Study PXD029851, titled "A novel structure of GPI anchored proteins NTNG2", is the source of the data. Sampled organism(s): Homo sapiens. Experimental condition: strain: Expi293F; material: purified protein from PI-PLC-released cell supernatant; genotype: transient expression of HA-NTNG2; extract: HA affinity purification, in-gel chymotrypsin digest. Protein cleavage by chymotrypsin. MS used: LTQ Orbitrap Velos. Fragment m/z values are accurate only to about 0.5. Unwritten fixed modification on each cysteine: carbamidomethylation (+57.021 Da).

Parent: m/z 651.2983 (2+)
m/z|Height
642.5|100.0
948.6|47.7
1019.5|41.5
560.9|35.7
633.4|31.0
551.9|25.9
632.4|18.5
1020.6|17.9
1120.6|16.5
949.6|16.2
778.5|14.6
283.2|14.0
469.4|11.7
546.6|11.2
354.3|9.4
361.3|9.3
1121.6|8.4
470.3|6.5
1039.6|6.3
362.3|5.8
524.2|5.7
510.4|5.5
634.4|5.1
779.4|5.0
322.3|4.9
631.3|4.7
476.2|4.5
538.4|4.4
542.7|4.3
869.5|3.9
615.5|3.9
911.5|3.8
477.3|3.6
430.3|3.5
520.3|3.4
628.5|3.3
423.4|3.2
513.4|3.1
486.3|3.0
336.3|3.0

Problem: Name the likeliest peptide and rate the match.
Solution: FDKEEEGLATY
Conf.: near certain, 99%

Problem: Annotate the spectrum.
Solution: y2 = 283.2, y3-H2O = 336.3, y3 = 354.3, b9++ = 510.4, b4 = 520.3, y5 = 524.2, b10-H2O++ = 551.9, b10++ = 560.9, b5-H2O = 631.3, b5-NH3 = 632.4, precursor-H2O++ = 642.5, b6 = 778.5, b6 isotope = 779.4, y8 = 911.5, b8 = 948.6, b8 isotope = 949.6, b9 = 1019.5, b9 isotope = 1020.6, y9 = 1039.6, b10 = 1120.6, b10 isotope = 1121.6

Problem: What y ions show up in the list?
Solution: y2, y3, y5, y8 and y9.